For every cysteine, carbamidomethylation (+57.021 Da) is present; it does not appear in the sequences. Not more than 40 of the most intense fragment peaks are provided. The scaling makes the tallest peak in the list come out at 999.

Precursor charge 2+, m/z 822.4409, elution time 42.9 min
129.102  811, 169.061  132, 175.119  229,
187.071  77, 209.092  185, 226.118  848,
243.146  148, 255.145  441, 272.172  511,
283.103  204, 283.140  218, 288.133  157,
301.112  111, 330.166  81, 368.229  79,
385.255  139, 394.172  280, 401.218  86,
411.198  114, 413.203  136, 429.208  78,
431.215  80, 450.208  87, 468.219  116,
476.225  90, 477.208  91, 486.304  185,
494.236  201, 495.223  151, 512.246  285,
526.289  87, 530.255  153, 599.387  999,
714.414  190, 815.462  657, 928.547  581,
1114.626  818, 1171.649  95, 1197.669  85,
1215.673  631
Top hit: EGNKTWITDITLPR (high, 99%)
Elemental formula: C73H118N20O23; Precursor error: -0.4 ppm; Matched intensity: 68%
Assigned peaks:
m/z 169.06: b2-H2O
m/z 175.12: y1
m/z 187.07: b2
m/z 243.15: internal NK
m/z 255.15: y2-NH3
m/z 272.17: y2
m/z 283.10: b3-H2O
m/z 288.13: internal TW
m/z 301.11: b3
m/z 330.17: internal ITD
m/z 368.23: y3-NH3
m/z 385.26: y3
m/z 401.22: internal TWI
m/z 411.20: b4-H2O
m/z 429.21: b4
m/z 431.22: internal TDIT
m/z 486.30: y4
m/z 512.25: b5-H2O
m/z 530.26: b5
m/z 599.39: y5
m/z 714.41: y6
m/z 815.46: y7
m/z 928.55: y8
m/z 1114.63: y9
m/z 1197.67: y10-H2O
m/z 1215.67: y10

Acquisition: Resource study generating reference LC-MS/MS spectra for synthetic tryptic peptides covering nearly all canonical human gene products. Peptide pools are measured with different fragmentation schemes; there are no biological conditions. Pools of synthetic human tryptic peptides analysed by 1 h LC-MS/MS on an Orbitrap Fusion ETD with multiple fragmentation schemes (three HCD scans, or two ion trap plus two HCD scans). Recorded for this sample: run type: standard. These are HCD spectra. No biological sample was used; the peptides were synthesised.